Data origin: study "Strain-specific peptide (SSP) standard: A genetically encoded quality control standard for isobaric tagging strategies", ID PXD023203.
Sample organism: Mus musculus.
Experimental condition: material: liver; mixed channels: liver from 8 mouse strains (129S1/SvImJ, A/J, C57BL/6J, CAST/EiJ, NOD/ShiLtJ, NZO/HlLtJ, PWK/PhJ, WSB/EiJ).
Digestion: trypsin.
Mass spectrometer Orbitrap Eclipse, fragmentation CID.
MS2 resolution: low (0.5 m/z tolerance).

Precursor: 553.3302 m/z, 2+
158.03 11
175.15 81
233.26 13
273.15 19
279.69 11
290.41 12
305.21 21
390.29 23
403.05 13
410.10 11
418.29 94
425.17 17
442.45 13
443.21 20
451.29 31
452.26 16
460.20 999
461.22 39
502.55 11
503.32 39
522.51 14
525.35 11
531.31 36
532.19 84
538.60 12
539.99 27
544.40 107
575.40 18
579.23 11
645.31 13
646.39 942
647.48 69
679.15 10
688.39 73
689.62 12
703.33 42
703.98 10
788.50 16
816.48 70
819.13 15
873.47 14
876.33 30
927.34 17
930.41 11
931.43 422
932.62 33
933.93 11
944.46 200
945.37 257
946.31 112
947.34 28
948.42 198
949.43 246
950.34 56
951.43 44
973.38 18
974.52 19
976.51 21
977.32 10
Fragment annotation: 175.15 [y1], 390.29 [a1], 418.29 [b1], 460.20 [y4], 461.22 [y4 13C], 503.32 [a2], 531.31 [b2], 544.40 [precursor-H2O^2], 646.39 [b3], 647.48 [b3 13C], 688.39 [y6], 703.33 [b4], 816.48 [b5], 931.43 [b6], 932.62 [b6 13C]
Call: (tmtpro)-ILDGLDR (very high, 99%)
Monoisotopic mass: 1104.6464 Da
Error: -0.5 ppm
Source protein: Aldo-keto reductase family 1 member C18 (Akr1c18, Q8K023)
Location: 295-301
Organism: Mus musculus
Precursor neutral mass: 1104.646 Da